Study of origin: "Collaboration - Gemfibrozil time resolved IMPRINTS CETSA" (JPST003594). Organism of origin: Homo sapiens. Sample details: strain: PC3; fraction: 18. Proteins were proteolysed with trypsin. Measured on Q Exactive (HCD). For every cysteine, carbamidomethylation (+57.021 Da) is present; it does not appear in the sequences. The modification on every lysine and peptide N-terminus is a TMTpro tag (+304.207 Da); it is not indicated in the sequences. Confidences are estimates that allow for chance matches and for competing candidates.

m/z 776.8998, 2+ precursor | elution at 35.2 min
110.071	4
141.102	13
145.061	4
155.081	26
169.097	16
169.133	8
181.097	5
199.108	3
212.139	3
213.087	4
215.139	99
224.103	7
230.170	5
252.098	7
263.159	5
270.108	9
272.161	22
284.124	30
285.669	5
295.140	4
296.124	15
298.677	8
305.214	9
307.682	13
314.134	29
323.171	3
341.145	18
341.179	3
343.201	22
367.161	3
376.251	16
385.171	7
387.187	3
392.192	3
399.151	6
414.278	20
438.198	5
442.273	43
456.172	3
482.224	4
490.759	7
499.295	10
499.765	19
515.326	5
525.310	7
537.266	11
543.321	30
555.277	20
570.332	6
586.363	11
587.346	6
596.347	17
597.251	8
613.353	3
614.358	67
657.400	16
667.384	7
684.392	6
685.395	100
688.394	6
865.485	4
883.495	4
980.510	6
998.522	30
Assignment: HTAAPTDPADGPV
How sure: 0.99
Other candidates: nothing close
Modified residues: only the fixed ones
Formula: C61[13C]7H106N16[15N]2O23
Theoretical neutral mass: 1551.7854 Da
Mass error: -0.2 ppm
Explained intensity: 83%
Cleavages seen: 9 of 12
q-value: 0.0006
Species: Homo sapiens
Stretches of unproven order: P5-T6, P8-A9, P12-V13
Peak annotations: {"110.071": "Imm-H", "141.102": "AP-CO internal", "155.081": "GP internal", "169.097": "AP internal", "181.097": "PT-H2O internal", "199.108": "PT internal", "213.087": "DP internal", "215.139": "y2", "270.108": "DGP internal", "272.161": "y3", "284.124": "DPA internal", "296.124": "PTD-H2O internal", "305.214": "cleaved tag", "314.134": "PTD internal", "341.145": "PADG internal", "341.179": "TAAP internal", "385.171": "APTD internal", "387.187": "y4", "399.151": "DPAD internal", "414.278": "a1", "438.198": "PADGP internal", "442.273": "b1", "482.224": "PTDPA internal", "490.759": "b7-H2O²⁺", "499.765": "b7²⁺", "515.326": "a2", "525.310": "b2-H2O", "537.266": "y6-H2O", "543.321": "b2", "555.277": "y6", "586.363": "a3", "596.347": "b3-H2O", "597.251": "PTDPAD internal", "614.358": "b3", "657.400": "a4", "667.384": "b4-H2O", "685.395": "b4", "865.485": "b6-H2O", "883.495": "b6", "980.510": "b7-H2O", "998.522": "b7"}